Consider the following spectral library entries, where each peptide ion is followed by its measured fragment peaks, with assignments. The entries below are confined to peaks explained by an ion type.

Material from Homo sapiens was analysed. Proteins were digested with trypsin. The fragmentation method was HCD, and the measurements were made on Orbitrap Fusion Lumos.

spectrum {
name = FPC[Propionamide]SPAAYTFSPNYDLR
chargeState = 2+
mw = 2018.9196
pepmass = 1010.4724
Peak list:
> 175.12, 13.6 (y(1))
> 217.13, 14.9 (a(2))
> 245.13, 13.1 (b(2))
> 288.20, 40.5 (y(2))
> 359.14, 12.0 (int(PC[Propionamide]S))
> 419.18, 21.4 (b(3))
> 506.21, 16.5 (b(4))
> 745.34, 12.6 (b(7))
> 777.39, 26.2 (y(6))
> 864.43, 16.3 (y(7))
> 936.94, 9.1 (y(16)^2)
> 1112.54, 38.4 (y(9))
> 1258.59, 8.5 (y(10)-17)
> 1275.60, 43.3 (y(10))
> 1346.64, 27.6 (y(11))
> 1417.68, 14.5 (y(12))
> 1514.73, 100.0 (y(13))
> 1601.75, 30.0 (y(14))
> 1775.80, 24.4 (y(15))
}
Probability: 90%